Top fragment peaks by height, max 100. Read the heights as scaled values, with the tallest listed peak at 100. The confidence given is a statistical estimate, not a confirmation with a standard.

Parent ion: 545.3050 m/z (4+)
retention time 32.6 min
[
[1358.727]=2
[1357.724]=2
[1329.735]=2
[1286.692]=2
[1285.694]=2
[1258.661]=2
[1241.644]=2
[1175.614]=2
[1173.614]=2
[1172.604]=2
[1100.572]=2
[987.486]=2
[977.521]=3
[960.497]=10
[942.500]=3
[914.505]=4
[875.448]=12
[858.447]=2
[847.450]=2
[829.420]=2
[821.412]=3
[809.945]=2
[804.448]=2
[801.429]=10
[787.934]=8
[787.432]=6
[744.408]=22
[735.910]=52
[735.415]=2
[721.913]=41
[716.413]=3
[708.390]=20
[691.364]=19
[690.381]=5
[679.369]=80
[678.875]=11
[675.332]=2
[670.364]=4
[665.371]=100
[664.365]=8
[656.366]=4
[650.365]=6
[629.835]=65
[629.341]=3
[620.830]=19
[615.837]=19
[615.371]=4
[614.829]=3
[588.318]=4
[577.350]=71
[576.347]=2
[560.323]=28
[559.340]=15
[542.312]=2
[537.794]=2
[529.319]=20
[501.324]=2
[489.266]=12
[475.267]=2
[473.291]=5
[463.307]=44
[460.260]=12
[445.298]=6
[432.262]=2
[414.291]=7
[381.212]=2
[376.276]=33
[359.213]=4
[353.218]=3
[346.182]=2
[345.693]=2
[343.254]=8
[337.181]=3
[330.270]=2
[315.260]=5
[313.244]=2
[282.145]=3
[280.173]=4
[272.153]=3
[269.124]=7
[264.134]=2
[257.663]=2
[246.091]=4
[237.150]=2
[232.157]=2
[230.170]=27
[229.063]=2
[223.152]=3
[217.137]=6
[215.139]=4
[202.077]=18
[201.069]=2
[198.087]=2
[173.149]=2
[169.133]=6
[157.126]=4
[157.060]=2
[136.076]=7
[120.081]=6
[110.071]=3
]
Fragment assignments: 136.08 = immonium Y; 223.15 = y_2-H2O++; 230.17 = intact tag; 232.16 = y_2++; 246.09 = internal MN; 264.13 = internal PPS-H2O; 280.17 = y_3-H2O++; 282.15 = internal PPS; 315.26 = a_1; 343.25 = b_1; 345.69 = y_4-H2O++; 346.18 = y_4-NH3++; 376.28 = y_1; 381.21 = internal PPSV; 414.29 = b_2; 445.30 = y_2-H2O; 463.31 = y_2; 489.27 = b_6++; 501.32 = a_3; 529.32 = b_3; 537.79 = b_7++; 559.34 = y_3-H2O; 560.32 = y_3-NH3; 577.35 = y_3; 620.83 = b_9-H2O++; 629.84 = b_9++; 670.36 = b_10-H2O++; 679.37 = b_10++; 690.38 = y_4-H2O; 691.36 = y_4-NH3; 708.39 = y_4; 735.91 = b_11++; 801.43 = b_12++; 804.45 = y_5-NH3; 858.45 = b_13++; 960.50 = b_6-NH3; 977.52 = b_6; 1241.64 = b_9-NH3; 1258.66 = b_9; 1329.74 = a_10; 1357.72 = b_10; 1358.73 = b_10 M+1
Top hit: (tmt)-LADYERPPSVLMNSK(tmt) - firm, 99%
Precursor error: -0.5 ppm
Observed mass: 2177.191 Da
Stretches of unproven order: Y4-R6, P8-S9

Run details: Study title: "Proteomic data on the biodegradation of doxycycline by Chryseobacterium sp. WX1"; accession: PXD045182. Species: Chryseobacterium sp. P567. Sample details: strain: WX1; material: cells; time: 24 h; medium: doxycycline degradation medium. Peptides were produced with trypsin as the protease. Recorded with HCD fragmentation (instrument: Orbitrap Exploris 480).